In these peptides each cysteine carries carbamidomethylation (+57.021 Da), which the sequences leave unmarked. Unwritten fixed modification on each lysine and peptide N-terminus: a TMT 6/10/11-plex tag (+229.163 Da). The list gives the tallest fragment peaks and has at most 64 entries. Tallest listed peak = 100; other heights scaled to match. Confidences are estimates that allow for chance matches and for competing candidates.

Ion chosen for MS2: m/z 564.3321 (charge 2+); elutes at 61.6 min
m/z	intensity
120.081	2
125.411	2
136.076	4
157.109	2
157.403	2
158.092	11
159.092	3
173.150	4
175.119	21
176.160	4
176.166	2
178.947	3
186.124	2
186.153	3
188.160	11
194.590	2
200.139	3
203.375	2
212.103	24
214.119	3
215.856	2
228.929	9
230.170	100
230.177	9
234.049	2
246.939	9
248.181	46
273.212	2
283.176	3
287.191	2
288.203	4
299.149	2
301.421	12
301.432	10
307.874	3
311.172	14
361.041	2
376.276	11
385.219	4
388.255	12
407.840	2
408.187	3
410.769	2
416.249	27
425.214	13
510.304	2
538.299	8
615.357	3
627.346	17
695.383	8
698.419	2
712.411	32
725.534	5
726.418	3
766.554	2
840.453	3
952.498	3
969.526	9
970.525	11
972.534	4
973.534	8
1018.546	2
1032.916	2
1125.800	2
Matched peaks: 175.119 is y1; 288.203 is y2; 615.357 is y5; 712.411 is y6; 416.249 is b1; 627.346 is b3; 726.418 is b4; 840.453 is b5; 157.109 is y1-H2O; 158.092 is y1-NH3; 385.219 is y3-NH3; 695.383 is y6-NH3; 388.255 is a1; 698.419 is a4; 311.172 is int. PNV; 425.214 is int. PNVN; 538.299 is int. PNVNL; 159.092 is Imm-W; 230.170 is tag ion
ID: WPNVNLR (0.99)
Mods: only the fixed ones
Theoretical neutral mass: 1126.6450 Da
Explained intensity: 53%
Backbone bonds with an ion: 6 of 6
Precursor neutral mass: 1126.650 Da

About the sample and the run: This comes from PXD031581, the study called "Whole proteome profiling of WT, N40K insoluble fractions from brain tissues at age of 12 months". The specimen is from Mus musculus. Sample details: run type: fraction series; material: hippocampus; time: 12 months of age; extract: RIPA-insoluble fraction (8 M urea, 2% SDS); tmt mix: wild type and N40K transgenic; fraction: 25. Digested with trypsin. Peptides were fragmented with HCD and the spectra were recorded on Q Exactive HF.